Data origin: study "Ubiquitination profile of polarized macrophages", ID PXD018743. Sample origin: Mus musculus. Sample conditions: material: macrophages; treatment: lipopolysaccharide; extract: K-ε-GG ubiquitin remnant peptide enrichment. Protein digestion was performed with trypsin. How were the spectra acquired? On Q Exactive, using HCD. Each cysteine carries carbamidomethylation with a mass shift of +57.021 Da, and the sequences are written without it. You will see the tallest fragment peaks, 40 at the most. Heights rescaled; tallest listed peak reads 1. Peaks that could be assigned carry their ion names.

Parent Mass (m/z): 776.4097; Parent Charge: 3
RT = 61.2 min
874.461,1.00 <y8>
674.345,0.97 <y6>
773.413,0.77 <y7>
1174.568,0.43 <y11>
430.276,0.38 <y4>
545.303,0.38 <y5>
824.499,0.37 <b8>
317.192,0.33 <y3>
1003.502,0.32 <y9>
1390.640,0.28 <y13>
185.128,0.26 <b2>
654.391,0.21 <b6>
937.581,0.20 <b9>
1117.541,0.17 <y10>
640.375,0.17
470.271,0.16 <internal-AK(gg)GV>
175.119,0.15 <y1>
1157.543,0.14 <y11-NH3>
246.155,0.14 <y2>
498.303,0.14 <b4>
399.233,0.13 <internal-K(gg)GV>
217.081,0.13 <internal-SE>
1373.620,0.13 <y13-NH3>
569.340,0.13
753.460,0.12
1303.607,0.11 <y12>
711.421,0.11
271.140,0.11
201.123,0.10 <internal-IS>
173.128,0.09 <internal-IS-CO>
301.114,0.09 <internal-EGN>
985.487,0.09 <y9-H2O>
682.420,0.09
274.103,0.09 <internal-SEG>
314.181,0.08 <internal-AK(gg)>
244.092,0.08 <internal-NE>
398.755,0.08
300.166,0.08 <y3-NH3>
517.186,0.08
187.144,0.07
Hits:
#1 AIAK(gg)GVGIISEGNETVEDIAAR | 99%
Formula: C98H167N29O36
Theoretical neutral mass: 2326.2129 Da
Mass error: -2.4 ppm
Share of listed intensity explained: 89%
Backbone bonds with an ion: 17 of 21
Observed mass: 2326.207 Da